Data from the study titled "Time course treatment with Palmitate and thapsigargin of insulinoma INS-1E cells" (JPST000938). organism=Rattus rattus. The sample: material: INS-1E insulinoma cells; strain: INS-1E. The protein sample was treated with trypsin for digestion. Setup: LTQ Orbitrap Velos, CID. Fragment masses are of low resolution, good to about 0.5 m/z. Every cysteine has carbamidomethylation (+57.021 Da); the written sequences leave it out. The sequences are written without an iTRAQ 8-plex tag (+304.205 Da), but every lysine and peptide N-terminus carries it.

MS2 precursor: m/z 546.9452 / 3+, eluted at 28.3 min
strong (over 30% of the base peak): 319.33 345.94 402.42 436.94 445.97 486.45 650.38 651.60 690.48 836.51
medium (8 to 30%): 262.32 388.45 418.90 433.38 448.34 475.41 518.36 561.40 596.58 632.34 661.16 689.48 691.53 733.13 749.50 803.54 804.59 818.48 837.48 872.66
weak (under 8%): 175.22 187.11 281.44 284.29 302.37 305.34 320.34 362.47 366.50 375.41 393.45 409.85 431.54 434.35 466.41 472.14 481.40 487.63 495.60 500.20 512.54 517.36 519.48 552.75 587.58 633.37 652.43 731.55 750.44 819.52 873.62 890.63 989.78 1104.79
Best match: GAQEISVDSEGSR, probability 0.99
Modifications: only the fixed ones
Calculated monoisotopic mass: 1637.8163 Da
Intensity explained: 89%
Backbone bonds with an ion: 12 of 12
From protein: Biorientation of chromosomes in cell division 1-like 1 (Bod1l1, M0RC54)
Residues the ladder does not order: none
Fragment ions: 650.38 (y(6)), 486.45 (b(7)-H2O++), 436.94 (b(6)-H2O++), 690.48 (b(4)), 445.97 (b(6)++), 402.42 (b(5)++), 836.51 (y(8)), 319.33 (y(3)), 345.94 (b(4)++), 433.38 (b(2)), 749.50 (y(7)), 803.54 (b(5)), 872.66 (b(6)-H2O), 632.34 (y(6)-H2O), 596.58 (b(9)++), 418.90 (y(8)++), 733.13 (b(12)++), 661.16 (b(10)++), 818.48 (y(8)-H2O), 561.40 (b(3)), 475.41 (y(9)++), 691.53 (b(4) iso1), 837.48 (y(8) iso1), 448.34 (y(4)), 689.48 (b(11)++), 518.36 (y(5)-NH3), 804.59 (b(5) iso1), 262.32 (y(2)), 873.62 (b(6)-H2O iso1), 517.36 (y(5)-H2O), 362.47 (b(1)), 375.41 (y(7)++), 750.44 (y(7) iso1), 495.60 (b(7)++), 890.63 (b(6)), 587.58 (b(9)-H2O++), 434.35 (b(2) iso1), 409.85 (y(8)-H2O++), 466.41 (y(9)-H2O++), 819.52 (y(8)-H2O iso1), 519.48 (y(5)-NH3 iso1), 989.78 (b(7)), 1104.79 (b(8)), 175.22 (y(1))